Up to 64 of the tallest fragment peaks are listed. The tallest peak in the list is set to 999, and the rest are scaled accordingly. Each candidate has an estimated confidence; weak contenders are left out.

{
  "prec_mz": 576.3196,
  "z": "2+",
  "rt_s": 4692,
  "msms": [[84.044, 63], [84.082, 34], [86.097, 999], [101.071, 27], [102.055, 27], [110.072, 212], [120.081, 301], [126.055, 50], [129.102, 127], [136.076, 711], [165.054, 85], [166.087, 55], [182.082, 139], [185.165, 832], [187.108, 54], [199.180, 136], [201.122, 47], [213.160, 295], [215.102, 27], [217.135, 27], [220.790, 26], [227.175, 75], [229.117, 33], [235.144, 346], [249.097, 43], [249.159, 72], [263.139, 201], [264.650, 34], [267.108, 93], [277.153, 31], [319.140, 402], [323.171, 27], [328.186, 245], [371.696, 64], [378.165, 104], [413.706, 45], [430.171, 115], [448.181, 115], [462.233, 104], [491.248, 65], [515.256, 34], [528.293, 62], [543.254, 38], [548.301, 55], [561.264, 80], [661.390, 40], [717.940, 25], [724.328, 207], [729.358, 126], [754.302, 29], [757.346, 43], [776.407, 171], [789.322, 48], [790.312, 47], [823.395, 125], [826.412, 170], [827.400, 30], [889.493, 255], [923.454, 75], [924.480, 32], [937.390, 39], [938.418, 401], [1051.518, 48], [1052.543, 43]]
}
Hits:
- VYLDLSSNKL | 50%
- VYLDLSSNKI | 50%
The sequence fits with Ile and with Leu.
Neutral mass: 1150.625 Da
Fragment ions (top candidate): {"84.082": "immonium K-17", "86.097": "immonium L/I", "136.076": "immonium Y", "235.144": "a2", "263.139": "b2", "491.248": "b4", "548.301": "y5", "661.390": "y6", "776.407": "y7", "889.493": "y8", "1052.543": "y9"}

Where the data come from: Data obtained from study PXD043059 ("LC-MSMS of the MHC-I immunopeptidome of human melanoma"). The biological material was derived from Homo sapiens. Sample details: extract: MHC class I immunoprecipitated peptides. No protease step here; the peptides were measured undigested. MS/MS acquired on orbitrap.